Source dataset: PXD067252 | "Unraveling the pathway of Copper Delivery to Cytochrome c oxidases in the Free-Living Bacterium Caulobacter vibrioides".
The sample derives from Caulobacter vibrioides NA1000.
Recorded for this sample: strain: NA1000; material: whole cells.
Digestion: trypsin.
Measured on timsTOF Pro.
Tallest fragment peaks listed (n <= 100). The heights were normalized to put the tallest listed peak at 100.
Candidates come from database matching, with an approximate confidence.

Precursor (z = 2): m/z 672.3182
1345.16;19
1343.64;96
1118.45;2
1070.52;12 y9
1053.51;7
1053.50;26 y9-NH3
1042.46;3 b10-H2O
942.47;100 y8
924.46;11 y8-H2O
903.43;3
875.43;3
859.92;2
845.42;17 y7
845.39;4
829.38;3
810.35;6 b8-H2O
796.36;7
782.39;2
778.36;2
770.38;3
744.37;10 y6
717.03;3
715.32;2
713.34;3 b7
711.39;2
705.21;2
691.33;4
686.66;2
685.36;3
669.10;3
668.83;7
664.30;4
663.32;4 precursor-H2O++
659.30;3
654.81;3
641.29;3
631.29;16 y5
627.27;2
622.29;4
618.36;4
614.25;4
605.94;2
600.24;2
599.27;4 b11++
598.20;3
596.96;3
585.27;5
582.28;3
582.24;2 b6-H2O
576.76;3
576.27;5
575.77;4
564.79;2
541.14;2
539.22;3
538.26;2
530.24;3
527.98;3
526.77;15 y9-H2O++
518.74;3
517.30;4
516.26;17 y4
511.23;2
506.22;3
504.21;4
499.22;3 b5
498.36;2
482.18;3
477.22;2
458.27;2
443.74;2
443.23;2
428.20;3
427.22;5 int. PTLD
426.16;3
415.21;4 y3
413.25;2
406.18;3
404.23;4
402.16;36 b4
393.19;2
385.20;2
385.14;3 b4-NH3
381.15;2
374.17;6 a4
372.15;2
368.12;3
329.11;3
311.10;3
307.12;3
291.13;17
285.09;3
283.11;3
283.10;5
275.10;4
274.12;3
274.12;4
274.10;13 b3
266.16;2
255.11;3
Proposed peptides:
- TGDQPTLDTMHK (99%)
Modified residues: none
Monoisotopic mass: 1342.6187 Da
Share of listed intensity explained: 47%
Observed mass: 1342.622 Da
Termini: one end was not made by the enzyme
Residues the ladder does not order: T1-D3, M10-H11